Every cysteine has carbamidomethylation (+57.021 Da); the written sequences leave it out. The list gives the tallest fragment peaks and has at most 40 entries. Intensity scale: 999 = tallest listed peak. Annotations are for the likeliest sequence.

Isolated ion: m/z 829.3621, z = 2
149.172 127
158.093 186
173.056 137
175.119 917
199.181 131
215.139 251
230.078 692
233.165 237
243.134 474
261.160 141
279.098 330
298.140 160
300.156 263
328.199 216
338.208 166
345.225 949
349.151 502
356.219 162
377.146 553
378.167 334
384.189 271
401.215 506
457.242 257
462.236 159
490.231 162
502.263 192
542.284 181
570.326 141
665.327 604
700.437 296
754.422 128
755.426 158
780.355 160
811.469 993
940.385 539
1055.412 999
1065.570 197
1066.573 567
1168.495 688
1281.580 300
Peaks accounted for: y1 +R at 175.12, y3 +PE at 401.22, y4 +T at 502.26, y5 +Y at 665.33, y6 +D at 780.36, y7 +C at 940.39, y8 +D at 1055.41, y9 +I at 1168.50, y10 +L at 1281.58, b2 +DG at 173.06, b3 +G at 230.08, b4 +F at 377.15, b5 +L at 490.23, y1-NH3 at 158.09, y3-NH3 at 384.19, a4 at 349.15, a5 at 462.24, int. FL-CO at 233.17, int. FL at 261.16, int. DY at 279.10
Sequence: DGGFLIDCDYTPER (confidence 99%)
Modified residues: only the fixed ones
Share of listed intensity explained: 57%
Bond coverage: 11 of 13
Source protein: DNA integrity scanning protein DisA (disA, Q8RGW9)
Protein positions: 48-61
Order not fixed by the main ion series: D1-G2, P12-E13

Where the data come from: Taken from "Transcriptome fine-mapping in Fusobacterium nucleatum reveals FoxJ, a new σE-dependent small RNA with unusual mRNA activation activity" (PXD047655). This sample is of Fusobacterium nucleatum subsp. nucleatum ATCC 23726 origin. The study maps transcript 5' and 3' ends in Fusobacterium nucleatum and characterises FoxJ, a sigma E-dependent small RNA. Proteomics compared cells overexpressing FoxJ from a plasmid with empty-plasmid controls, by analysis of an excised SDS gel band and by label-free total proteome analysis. Recorded for this sample: strain: ATCC 23726; material: cells; genome: NZ_CP028109.1. enzyme=trypsin. Instrument: Orbitrap Fusion; fragmentation: HCD.